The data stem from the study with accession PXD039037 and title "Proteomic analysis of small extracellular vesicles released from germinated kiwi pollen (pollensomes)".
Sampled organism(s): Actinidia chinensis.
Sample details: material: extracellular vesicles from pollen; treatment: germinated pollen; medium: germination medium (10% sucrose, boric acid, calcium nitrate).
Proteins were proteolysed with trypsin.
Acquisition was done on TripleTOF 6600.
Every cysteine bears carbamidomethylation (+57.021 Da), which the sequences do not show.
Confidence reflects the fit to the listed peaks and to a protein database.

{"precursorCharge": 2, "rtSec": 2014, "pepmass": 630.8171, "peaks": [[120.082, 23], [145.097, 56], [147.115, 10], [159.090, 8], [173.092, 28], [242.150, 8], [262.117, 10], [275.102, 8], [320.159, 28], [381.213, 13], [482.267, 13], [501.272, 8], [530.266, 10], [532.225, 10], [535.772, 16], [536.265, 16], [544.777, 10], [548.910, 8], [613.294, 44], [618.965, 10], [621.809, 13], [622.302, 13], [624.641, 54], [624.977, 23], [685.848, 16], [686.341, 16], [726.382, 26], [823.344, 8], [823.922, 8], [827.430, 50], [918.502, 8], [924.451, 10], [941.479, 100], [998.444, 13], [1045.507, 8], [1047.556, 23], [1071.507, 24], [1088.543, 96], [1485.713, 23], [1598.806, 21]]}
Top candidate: TAFNTLMTYAK [0.99]
Elemental formula: C57H89N13O17S | Error: -1.9 ppm | Backbone bonds with an ion: 8 of 10 | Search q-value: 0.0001 | Source protein: Ubiquitin carboxyl-terminal hydrolase (CEY00_Acc01970, A0A2R6RXX5) | Residues: 325-335 | Organism: Actinidia chinensis
Peak identities:
- y1, 147.115
- y3, 381.213
- y4, 482.267
- y5, 613.294
- y6, 726.382
- y7, 827.430
- y8, 941.479
- y9, 1088.543
- y9++, 544.777
- b2, 173.092
- b3, 320.159
- y8-NH3, 924.451
- y9-NH3, 1071.507
- y9-H2O++, 535.772
- y9-NH3++, 536.265
- a2, 145.097
- parent-H2O++, 621.809
- parent-NH3++, 622.302
- internal FN, 262.117
- imm F, 120.082